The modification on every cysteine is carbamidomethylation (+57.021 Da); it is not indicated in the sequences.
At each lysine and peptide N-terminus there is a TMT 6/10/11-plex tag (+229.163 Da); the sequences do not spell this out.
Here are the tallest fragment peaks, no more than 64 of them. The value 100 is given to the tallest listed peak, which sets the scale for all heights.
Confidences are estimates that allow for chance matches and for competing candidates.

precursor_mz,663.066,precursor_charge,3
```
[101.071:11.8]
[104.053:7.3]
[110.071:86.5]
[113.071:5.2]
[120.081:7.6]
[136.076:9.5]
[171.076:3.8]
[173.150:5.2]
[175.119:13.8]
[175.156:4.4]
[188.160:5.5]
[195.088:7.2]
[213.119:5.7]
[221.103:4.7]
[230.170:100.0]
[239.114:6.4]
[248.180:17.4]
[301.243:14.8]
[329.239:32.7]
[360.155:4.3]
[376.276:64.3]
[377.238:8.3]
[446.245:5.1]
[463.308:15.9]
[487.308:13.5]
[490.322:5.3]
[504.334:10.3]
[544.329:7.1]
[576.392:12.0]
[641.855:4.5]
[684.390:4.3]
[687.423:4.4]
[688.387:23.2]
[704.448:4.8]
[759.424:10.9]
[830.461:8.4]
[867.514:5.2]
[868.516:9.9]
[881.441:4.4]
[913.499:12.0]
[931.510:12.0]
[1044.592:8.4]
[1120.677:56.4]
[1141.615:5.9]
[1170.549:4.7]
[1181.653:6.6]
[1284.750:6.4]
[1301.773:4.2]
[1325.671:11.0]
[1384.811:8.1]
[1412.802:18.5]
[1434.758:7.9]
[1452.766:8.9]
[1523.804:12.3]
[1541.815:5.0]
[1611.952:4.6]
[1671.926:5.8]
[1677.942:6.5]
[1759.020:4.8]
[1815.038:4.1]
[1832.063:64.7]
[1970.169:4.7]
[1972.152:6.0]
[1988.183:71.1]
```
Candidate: FIKGTDYQLSK
Estimated confidence: confident, 99%
PTMs: only the fixed ones
Molecular formula: C84[13C]12H154N17[15N]3O24
Explained intensity: 33%
Protein match: Tyrosine--tRNA ligase, cytoplasmic (YARS1, P54577)
Organism: Homo sapiens
Observed mass: 1986.176 Da
Residues the ladder does not order: K3-D6
Assigned peaks: 376.276 (y1) | 463.308 (y2) | 576.392 (y3) | 704.448 (y4) | 867.514 (y5) | 377.238 (b1) | 490.322 (b2) | 1120.677 (b6) | 687.423 (y4-NH3) | 101.071 (imm. Q) | 120.081 (imm. F) | 136.076 (imm. Y) | 230.170 (cleaved tag)

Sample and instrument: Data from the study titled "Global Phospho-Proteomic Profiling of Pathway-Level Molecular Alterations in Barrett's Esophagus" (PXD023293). Biological source: Homo sapiens. The sample: material: esophageal biopsy; multiplexed: Barrett's esophagus, paired adjacent normal and non-Barrett's control biopsies. Protein cleavage by trypsin. Instrument used: Q Exactive HF-X. Charge deconvolution was applied to those fragments whose charge was readable.